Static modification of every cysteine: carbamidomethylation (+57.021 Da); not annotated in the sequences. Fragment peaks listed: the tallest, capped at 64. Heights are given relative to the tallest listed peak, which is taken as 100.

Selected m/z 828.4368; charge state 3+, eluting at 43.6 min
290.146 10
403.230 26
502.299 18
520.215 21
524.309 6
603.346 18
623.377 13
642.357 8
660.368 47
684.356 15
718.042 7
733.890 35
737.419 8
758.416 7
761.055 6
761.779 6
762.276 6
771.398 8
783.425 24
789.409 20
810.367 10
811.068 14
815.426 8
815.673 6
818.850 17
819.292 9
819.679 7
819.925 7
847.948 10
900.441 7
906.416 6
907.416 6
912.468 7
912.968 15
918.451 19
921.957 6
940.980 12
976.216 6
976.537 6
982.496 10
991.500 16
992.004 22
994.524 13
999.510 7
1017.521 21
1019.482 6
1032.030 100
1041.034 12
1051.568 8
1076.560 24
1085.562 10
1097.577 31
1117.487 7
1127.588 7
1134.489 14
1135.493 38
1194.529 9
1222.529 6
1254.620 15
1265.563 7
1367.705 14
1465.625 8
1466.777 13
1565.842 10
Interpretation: LAEPIVNTETGEIVVEEGTVLDR
Confidence: 99%
Runners-up: none
Modifications: none
Matched intensity: 36%
Bond coverage: 14 of 22
Protein: DNA-directed RNA polymerase subunit beta (rpoB, Q932F8)
Position in protein: 290-312
Neutral mass: 2482.289 Da
Ion assignments: 290.146 -> y2; 403.230 -> y3; 502.299 -> y4; 524.309 -> b5; 603.346 -> y5; 623.377 -> b6; 642.357 -> y6-H2O; 660.368 -> y6; 737.419 -> b7; 771.398 -> y7-H2O; 789.409 -> y7; 900.441 -> y8-H2O; 918.451 -> y8; 921.957 -> y17-H2O²⁺; 999.510 -> y9-H2O; 1017.521 -> y9; 1076.560 -> y20-H2O²⁺; 1085.562 -> y20²⁺; 1254.620 -> b12; 1367.705 -> b13; 1466.777 -> b14; 1565.842 -> b15

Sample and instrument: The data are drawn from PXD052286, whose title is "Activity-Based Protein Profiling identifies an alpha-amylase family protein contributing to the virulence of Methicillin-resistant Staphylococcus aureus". The sample originates from Staphylococcus aureus. Recorded for this sample: strain: USA300 JE2; material: cells; medium: tryptic soy agar with 100 mM MgCl2; time: 24 h growth; extract: streptavidin enrichment of probe-labelled proteins. The digest was prepared with trypsin. Spectra from LTQ Orbitrap, fragmentation method CID.